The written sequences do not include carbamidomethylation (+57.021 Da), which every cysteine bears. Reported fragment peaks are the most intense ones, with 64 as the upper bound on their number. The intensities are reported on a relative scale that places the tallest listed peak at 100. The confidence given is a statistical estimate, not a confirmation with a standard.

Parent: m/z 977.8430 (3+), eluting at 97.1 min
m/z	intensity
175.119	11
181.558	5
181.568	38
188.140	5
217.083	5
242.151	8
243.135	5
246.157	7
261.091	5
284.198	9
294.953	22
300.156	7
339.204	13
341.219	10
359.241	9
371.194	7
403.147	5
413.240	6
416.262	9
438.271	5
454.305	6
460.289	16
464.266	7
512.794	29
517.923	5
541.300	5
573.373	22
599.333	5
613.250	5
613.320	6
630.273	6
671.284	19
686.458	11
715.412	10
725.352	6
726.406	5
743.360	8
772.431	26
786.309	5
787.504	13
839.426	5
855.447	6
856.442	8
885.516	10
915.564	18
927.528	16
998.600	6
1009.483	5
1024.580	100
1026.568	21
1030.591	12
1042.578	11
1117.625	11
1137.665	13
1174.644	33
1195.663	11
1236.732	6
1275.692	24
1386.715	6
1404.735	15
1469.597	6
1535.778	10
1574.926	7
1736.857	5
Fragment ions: [(175.119, "y1 +R"), (246.157, "y2 +A"), (359.241, "y3 +L"), (460.289, "y4 +T"), (573.373, "y5 +L"), (686.458, "y6 +I"), (787.504, "y7 +T"), (915.564, "y8 +Q"), (1030.591, "y9 +D"), (1117.625, "y10 +S"), (1174.644, "y11 +G"), (1275.692, "y12 +T"), (1404.735, "y13 +E"), (1535.778, "y14 +M"), (217.083, "b2 +TD"), (403.147, "b4 +EG"), (630.273, "b6 +LN"), (743.360, "b7 +L"), (856.442, "b8 +L"), (1386.715, "y13-H2O"), (613.250, "b6-NH3"), (725.352, "b7-H2O"), (300.156, "int(EGL)"), (341.219, "int(LNL)"), (371.194, "int(K[+42.0106]AE)"), (454.305, "int(LK[+42.0106]K[+42.0106])"), (541.300, "int(K[+42.0106]K[+42.0106]AE)")]
Best hit: TDEGLNLLK[+42.0106]K[+42.0106]AEMETGSDQTILTLAR [very likely]
PTMs: acetylation on K9 and acetylation on K10; Elemental formula: C124H211N33O46S; Calculated monoisotopic mass: 2930.4907 Da; Precursor error: +5.6 ppm; Intensity explained: 38%; Cleavages seen: 19 of 25; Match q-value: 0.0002; Measured neutral mass: 2930.507 Da

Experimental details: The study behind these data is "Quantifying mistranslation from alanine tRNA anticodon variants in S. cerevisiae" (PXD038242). The sample was taken from Saccharomyces cerevisiae. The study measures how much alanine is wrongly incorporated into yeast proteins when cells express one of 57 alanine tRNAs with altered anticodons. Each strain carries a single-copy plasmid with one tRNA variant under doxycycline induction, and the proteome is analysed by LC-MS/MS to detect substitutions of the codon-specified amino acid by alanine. The sample: material: cells; medium: medium lacking leucine and uracil. enzyme=trypsin. The measurements used Orbitrap Eclipse as the mass spectrometer and HCD for fragmentation.